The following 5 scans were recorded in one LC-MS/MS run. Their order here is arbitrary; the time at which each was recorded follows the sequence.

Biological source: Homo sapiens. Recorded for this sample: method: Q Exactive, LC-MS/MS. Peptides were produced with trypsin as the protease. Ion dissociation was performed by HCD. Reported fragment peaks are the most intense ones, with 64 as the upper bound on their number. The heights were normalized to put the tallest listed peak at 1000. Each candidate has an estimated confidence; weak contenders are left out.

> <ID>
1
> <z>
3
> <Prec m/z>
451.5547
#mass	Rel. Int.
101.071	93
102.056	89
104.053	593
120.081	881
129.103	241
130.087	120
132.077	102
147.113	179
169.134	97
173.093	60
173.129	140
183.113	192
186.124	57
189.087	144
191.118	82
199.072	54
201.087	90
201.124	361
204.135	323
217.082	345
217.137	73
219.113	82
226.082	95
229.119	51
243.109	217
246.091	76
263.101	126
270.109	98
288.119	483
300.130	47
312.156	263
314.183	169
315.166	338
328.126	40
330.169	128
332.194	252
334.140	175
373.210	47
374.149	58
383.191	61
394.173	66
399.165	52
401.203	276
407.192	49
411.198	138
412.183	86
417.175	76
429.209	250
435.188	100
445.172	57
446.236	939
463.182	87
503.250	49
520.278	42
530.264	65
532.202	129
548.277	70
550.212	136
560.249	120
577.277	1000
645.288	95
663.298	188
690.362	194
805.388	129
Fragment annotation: 577.277 is y5, 446.236 is y4, 120.081 is immonium F, 104.053 is immonium M, 288.119 is internal SEA, 201.124 is b2, 217.082 is internal SE, 315.166 is y3-NH3, 204.135 is y2, 401.203 is b4, 312.156 is b3-H2O, 332.194 is y3, 429.209 is y4-NH3, 129.103 is y1-H2O, 243.109 is internal NQ, 690.362 is y6, 183.113 is b2-H2O, 663.298 is b6, 147.113 is y1, 334.140 is internal AFD, 314.183 is y3-H2O, 189.087 is internal SE-CO, 173.129 is a2, 805.388 is y7, 330.169 is b3, 263.101 is internal FD, 560.249 is y5-NH3, 130.087 is y1-NH3, 435.188 is internal SEAF, 270.109 is internal SEA-H2O, 645.288 is b6-H2O, 101.071 is immonium Q, 201.087 is internal EA, 102.056 is immonium E, 463.182 is internal EAFD, 219.113 is internal AF, 191.118 is internal AF-CO, 246.091 is internal MN, 548.277 is b5, 530.264 is b5-H2O, 383.191 is b4-H2O, 173.093 is internal EA-CO, 374.149 is internal MNQ, 186.124 is y2-H2O, 199.072 is internal SE-H2O, 229.119 is internal DL, 503.250 is y9-H2O++, 373.210 is a4, 300.130 is internal NQG, 520.278 is a5
Peptide: ISEAFDLMNQGK [firm]
Elution time: 121.7 minutes

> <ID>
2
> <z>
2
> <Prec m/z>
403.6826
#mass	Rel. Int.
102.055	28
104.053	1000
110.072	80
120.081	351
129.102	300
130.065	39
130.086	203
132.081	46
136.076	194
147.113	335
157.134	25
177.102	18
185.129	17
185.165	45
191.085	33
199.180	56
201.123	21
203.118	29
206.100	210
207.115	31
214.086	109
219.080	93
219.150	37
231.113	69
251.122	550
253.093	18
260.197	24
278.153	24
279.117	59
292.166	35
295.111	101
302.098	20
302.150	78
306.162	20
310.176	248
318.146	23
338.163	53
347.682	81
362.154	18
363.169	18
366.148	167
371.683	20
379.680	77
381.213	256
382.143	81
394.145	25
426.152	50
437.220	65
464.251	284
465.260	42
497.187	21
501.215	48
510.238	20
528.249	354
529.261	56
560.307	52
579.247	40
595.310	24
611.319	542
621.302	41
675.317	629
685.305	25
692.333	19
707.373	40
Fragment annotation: 104.053 is immonium M, 675.317 is y5, 251.122 is a2, 611.319 is y5-CH4SO, 528.249 is y4, 120.081 is immonium F, 147.113 is y1, 129.102 is y1-H2O, 464.251 is y4-CH4SO, 381.213 is y3, 310.176 is y2, 130.086 is y1-NH3, 136.076 is immonium Y, 366.148 is internal FM[+15.9949]A, 295.111 is internal FM[+15.9949], 219.080 is internal M[+15.9949]A, 382.143 is internal M[+15.9949]AY, 279.117 is b2, 338.163 is y5++, 426.152 is b3, 292.166 is y2-H2O, 191.085 is internal M[+15.9949]A-CO, 497.187 is b4, 371.683 is prec-CH4SO++, 510.238 is y4-H2O, 306.162 is y5-CH4SO++, 362.154 is b3-CH4SO
Peptide: MFM[+15.9949]AYK [firm]
Elution time: 60.0 minutes

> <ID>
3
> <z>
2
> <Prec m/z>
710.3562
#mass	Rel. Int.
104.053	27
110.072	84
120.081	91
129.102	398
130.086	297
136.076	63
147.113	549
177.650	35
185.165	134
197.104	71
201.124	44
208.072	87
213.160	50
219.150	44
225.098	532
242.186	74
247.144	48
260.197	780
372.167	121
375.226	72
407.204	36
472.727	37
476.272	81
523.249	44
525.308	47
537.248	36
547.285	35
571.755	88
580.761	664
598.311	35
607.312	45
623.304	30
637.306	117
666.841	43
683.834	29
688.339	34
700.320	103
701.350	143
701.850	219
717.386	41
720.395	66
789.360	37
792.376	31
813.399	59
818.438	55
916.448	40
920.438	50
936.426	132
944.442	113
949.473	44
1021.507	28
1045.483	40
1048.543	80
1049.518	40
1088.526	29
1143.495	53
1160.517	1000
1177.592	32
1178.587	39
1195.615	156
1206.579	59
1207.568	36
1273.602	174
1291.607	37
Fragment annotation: 1160.517 is b10, 260.197 is y2, 580.761 is b10++, 147.113 is y1, 225.098 is b2, 129.102 is y1-H2O, 130.086 is y1-NH3, 701.850 is prec-NH3++, 1273.602 is b11, 1195.615 is y10, 701.350 is prec-H2O++, 372.167 is b3, 637.306 is b11++, 944.442 is b8, 700.320 is b6, 120.081 is immonium F, 571.755 is b10-H2O++, 110.072 is immonium H, 476.272 is y4, 1048.543 is y9, 242.186 is y2-H2O, 375.226 is y3, 197.104 is a2, 720.395 is y6, 813.399 is b7, 1143.495 is b10-NH3, 607.312 is y5, 523.249 is b9++, 666.841 is y11++, 1045.483 is b9, 916.448 is a8, 1178.587 is y10-NH3, 472.727 is b8++, 407.204 is b7++, 598.311 is y10++, 104.053 is immonium M
Peptide: SHFGRDLMTDLK [firm]
Elution time: 92.4 minutes

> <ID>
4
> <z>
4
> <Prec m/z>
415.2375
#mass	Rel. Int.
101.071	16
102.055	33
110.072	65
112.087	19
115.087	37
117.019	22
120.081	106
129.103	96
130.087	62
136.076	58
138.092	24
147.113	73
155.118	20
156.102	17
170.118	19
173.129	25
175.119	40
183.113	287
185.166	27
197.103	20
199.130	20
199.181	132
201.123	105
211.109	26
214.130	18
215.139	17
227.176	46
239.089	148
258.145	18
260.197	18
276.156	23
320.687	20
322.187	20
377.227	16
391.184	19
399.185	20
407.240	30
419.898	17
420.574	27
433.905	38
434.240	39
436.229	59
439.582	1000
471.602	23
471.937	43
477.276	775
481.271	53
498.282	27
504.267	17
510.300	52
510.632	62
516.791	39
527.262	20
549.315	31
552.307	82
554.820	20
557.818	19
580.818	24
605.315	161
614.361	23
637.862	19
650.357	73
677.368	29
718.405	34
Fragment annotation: 439.582 is y11+++, 477.276 is y12+++, 120.081 is immonium F, 201.123 is a2, 552.307 is y9++, 650.357 is y11-NH3++, 510.632 is y13+++ M+1, 436.229 is y3, 481.271 is y7++, 510.300 is y13+++, 175.119 is y1, 516.791 is y8++, 102.055 is a1, 549.315 is y4, 677.368 is y5, 420.574 is y10+++, 211.109 is b2-H2O, 322.187 is y2, 112.087 is immonium R-NH3, 214.130 is internal GR, 101.071 is immonium Q
Peptide: EVLGRAAQRQINFR [firm]
Elution time: 77.3 minutes

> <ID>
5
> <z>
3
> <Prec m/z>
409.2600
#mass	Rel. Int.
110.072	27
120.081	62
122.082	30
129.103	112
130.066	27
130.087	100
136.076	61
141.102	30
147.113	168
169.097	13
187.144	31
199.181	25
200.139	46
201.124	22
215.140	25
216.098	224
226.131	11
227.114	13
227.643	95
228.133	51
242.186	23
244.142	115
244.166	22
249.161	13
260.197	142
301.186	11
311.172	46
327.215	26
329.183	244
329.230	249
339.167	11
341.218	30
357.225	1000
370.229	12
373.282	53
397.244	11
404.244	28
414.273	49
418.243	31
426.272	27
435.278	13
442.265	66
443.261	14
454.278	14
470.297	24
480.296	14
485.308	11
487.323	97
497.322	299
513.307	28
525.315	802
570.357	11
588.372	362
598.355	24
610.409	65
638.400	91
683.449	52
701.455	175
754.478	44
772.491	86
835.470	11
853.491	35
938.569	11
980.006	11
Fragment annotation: 357.225 is b3, 525.315 is b5, 588.372 is y5, 497.322 is a5, 329.230 is a3, 329.183 is internal LTN, 216.098 is internal TN, 701.455 is y6, 147.113 is y1, 260.197 is y2, 244.142 is b2, 129.103 is y1-H2O, 130.087 is y1-NH3, 487.323 is y4, 227.643 is b4++, 638.400 is b6, 772.491 is y7, 442.265 is internal LTNI, 373.282 is y3, 683.449 is y6-H2O, 228.133 is internal NI, 311.172 is internal LTN-H2O, 200.139 is internal NI-CO, 754.478 is y7-H2O, 853.491 is b8, 418.243 is b8-H2O++, 187.144 is y3++, 341.218 is internal NII, 141.102 is internal PA-CO, 426.272 is y8-H2O++, 215.140 is internal LT, 470.297 is y4-NH3, 242.186 is y2-H2O, 244.166 is y4++, 201.124 is internal SL, 454.278 is b4, 169.097 is internal PA, 435.278 is y8++, 227.114 is b2-NH3, 370.229 is b7++, 570.357 is y5-H2O, 226.131 is b2-H2O
Peptide: RSLPALTNIIK [firm]
Elution time: 123.4 minutes